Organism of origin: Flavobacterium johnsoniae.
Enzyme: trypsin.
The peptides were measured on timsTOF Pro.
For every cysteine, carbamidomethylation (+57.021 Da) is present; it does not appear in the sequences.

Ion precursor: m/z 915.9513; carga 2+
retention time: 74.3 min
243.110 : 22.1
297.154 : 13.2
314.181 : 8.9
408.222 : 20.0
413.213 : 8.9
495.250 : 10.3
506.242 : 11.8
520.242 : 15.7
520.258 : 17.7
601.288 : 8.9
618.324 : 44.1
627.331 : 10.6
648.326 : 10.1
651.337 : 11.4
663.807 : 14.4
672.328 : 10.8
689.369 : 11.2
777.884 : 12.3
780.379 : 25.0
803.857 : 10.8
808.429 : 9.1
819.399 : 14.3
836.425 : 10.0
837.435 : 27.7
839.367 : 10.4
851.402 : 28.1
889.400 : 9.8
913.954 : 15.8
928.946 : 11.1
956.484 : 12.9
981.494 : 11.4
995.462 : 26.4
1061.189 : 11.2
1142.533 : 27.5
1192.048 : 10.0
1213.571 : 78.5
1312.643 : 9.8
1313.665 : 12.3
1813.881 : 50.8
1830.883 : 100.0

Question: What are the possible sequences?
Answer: YINQVAFSGAEEFLDK
Probability: 0.99

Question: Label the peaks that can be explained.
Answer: 243.110 -> int. NQ, 413.213 -> int. NQVA, 601.288 -> b5-NH3, 618.324 -> b5, 651.337 -> y5, 672.328 -> b6-NH3, 689.369 -> b6, 777.884 -> y14^2, 780.379 -> y6, 808.429 -> a7, 819.399 -> b7-NH3, 836.425 -> b7, 851.402 -> y7, 995.462 -> y9, 1142.533 -> y10, 1213.571 -> y11, 1312.643 -> y12, 1830.883 -> precursor

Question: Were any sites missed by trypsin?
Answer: None.